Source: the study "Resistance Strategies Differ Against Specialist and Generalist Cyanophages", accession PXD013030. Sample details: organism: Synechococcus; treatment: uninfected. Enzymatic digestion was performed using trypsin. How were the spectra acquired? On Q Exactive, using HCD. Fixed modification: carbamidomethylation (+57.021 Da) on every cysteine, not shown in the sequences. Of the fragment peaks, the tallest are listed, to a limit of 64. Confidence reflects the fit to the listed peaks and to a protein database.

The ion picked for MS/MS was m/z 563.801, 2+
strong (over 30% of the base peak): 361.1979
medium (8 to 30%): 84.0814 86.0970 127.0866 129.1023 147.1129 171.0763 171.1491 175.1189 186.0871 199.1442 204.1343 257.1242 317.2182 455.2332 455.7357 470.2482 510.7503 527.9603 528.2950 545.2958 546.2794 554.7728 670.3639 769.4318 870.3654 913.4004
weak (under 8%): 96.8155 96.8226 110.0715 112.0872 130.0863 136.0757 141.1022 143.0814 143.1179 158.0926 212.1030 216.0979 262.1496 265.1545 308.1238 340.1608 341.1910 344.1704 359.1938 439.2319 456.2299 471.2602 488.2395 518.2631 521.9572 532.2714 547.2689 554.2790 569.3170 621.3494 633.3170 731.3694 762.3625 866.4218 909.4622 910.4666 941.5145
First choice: ANATVTVAHSR (confident)
Modified residues: none
Molecular formula: C46H79N17O16
Bonds covered: 8 of 10
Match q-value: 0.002
Cleavage: one end was not made by the enzyme
Identified fragments: 110.07 (immonium H), 112.09 (immonium R-17), 158.09 (a2), 175.12 (y1), 186.09 (b2), 257.12 (b3), 262.15 (y2), 340.16 (b4-18), 439.23 (b5-18), 470.25 (y4), 471.26 (y9(2+)), 569.32 (y5), 670.36 (y6), 769.43 (y7), 941.51 (y9)